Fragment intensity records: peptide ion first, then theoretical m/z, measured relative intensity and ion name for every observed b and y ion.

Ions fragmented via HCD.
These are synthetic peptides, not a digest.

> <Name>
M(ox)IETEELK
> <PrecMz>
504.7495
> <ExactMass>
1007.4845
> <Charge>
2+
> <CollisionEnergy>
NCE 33
│ m/z │ intensidad │ asignación │
│ 147.113 │ 44 │ y1 │
│ 260.197 │ 1 │ y2 │
│ 261.127 │ 17 │ b2 │
│ 389.239 │ 15 │ y3 │
│ 390.169 │ 7 │ b3 │
│ 491.217 │ 2 │ b4 │
│ 619.330 │ 23 │ y5 │
│ 620.260 │ 3 │ b5 │
│ 748.372 │ 100 │ y6 │
│ 749.302 │ 3 │ b6 │
//

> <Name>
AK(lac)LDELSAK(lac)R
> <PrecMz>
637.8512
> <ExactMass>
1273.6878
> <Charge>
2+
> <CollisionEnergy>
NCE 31
│ m/z │ intensidad │ asignación │
│ 175.119 │ 20 │ y1 │
│ 272.160 │ 99 │ b2 │
│ 375.235 │ 5 │ y2 │
│ 385.245 │ 18 │ b3 │
│ 388.219 │ 1 │ y6^2 │
│ 415.219 │ 1 │ b7^2 │
│ 445.733 │ 1 │ y7^2 │
│ 446.272 │ 12 │ y3 │
│ 500.271 │ 4 │ b4 │
│ 502.275 │ 1 │ y8^2 │
│ 533.304 │ 31 │ y4 │
│ 602.333 │ 3 │ y9^2 │
│ 629.314 │ 5 │ b5 │
│ 646.388 │ 21 │ y5 │
│ 742.398 │ 1 │ b6 │
│ 775.431 │ 26 │ y6 │
│ 829.430 │ 1 │ b7 │
│ 890.458 │ 70 │ y7 │
│ 1003.542 │ 100 │ y8 │
│ 1100.583 │ 1 │ b9 │
│ 1203.658 │ 1 │ y9 │
//

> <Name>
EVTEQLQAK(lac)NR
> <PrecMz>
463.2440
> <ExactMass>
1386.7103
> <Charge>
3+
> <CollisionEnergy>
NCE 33
│ m/z │ intensidad │ asignación │
│ 175.119 │ 52 │ y1 │
│ 229.118 │ 1 │ b2 │
│ 245.143 │ 1 │ y3^2 │
│ 280.661 │ 1 │ y4^2 │
│ 289.162 │ 9 │ y2 │
│ 330.166 │ 1 │ b3 │
│ 489.278 │ 8 │ y3 │
│ 560.315 │ 9 │ y4 │
│ 688.374 │ 100 │ y5 │
│ 828.410 │ 2 │ b7 │
//

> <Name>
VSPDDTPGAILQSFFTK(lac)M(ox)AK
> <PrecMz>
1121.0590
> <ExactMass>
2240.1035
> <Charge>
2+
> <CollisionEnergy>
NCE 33
│ m/z │ intensidad │ asignación │
│ 147.113 │ 26 │ y1 │
│ 218.150 │ 54 │ y2 │
│ 284.160 │ 32 │ b3 │
│ 365.185 │ 43 │ y3 │
│ 565.301 │ 39 │ y4 │
│ 666.349 │ 37 │ y5 │
│ 813.417 │ 40 │ y6 │
│ 813.932 │ 29 │ y14^2 │
│ 960.486 │ 31 │ y7 │
│ 1047.518 │ 85 │ y8 │
│ 1175.577 │ 50 │ y9 │
│ 1288.661 │ 100 │ y10 │
│ 1401.745 │ 24 │ y11 │
│ 1529.803 │ 30 │ y13 │
│ 1626.856 │ 75 │ y14 │
//

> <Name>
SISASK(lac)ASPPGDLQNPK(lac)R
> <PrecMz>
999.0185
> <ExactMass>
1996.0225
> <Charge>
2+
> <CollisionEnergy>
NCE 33
│ m/z │ intensidad │ asignación │
│ 175.119 │ 8 │ y1 │
│ 201.123 │ 7 │ b2 │
│ 288.155 │ 10 │ b3 │
│ 359.193 │ 16 │ b4 │
│ 446.225 │ 7 │ b5 │
│ 472.288 │ 16 │ y3 │
│ 548.791 │ 4 │ y9^2 │
│ 586.331 │ 7 │ y4 │
│ 597.317 │ 19 │ y10^2 │
│ 646.341 │ 2 │ b6 │
│ 714.389 │ 4 │ y5 │
│ 827.473 │ 17 │ y6 │
│ 942.500 │ 3 │ y7 │
│ 1096.575 │ 13 │ y9 │
│ 1193.627 │ 100 │ y10 │
│ 1280.659 │ 42 │ y11 │
│ 1351.696 │ 27 │ y12 │
│ 1551.812 │ 4 │ y13 │
│ 1638.845 │ 3 │ y14 │
//

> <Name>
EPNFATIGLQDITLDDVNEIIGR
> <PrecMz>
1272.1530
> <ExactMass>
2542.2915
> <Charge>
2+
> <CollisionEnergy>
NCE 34
│ m/z │ intensidad │ asignación │
│ 175.119 │ 56 │ y1 │
│ 227.103 │ 29 │ b2 │
│ 232.140 │ 34 │ y2 │
│ 345.224 │ 23 │ y3 │
│ 559.251 │ 29 │ b5 │
│ 800.462 │ 69 │ y7 │
│ 915.489 │ 96 │ y8 │
│ 1030.516 │ 43 │ y9 │
│ 1143.600 │ 26 │ y10 │
│ 1244.648 │ 91 │ y11 │
│ 1357.732 │ 62 │ y12 │
│ 1472.759 │ 42 │ y13 │
│ 1600.818 │ 56 │ y14 │
│ 1770.923 │ 100 │ y16 │
│ 1884.007 │ 35 │ y17 │
//

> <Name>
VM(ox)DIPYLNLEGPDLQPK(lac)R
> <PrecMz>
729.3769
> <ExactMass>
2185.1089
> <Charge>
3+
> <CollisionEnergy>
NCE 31
│ m/z │ intensidad │ asignación │
│ 175.119 │ 32 │ y1 │
│ 236.648 │ 29 │ y3^2 │
│ 362.138 │ 34 │ b3 │
│ 375.235 │ 16 │ y2 │
│ 472.288 │ 100 │ y3 │
│ 475.222 │ 39 │ b4 │
│ 491.769 │ 9 │ y8^2 │
│ 556.291 │ 4 │ y9^2 │
│ 572.275 │ 19 │ b5 │
│ 600.346 │ 38 │ y4 │
│ 612.833 │ 9 │ y10^2 │
│ 713.430 │ 35 │ y5 │
│ 735.338 │ 45 │ b6 │
│ 828.457 │ 14 │ y6 │
│ 848.422 │ 28 │ b7 │
│ 856.454 │ 1 │ y14^2 │
│ 925.510 │ 40 │ y7 │
│ 962.465 │ 14 │ b8 │
│ 982.532 │ 80 │ y8 │
│ 1111.574 │ 36 │ y9 │
│ 1224.658 │ 9 │ y10 │
│ 1261.613 │ 1 │ b11 │
│ 1338.701 │ 2 │ y11 │
│ 1586.777 │ 2 │ b14 │
//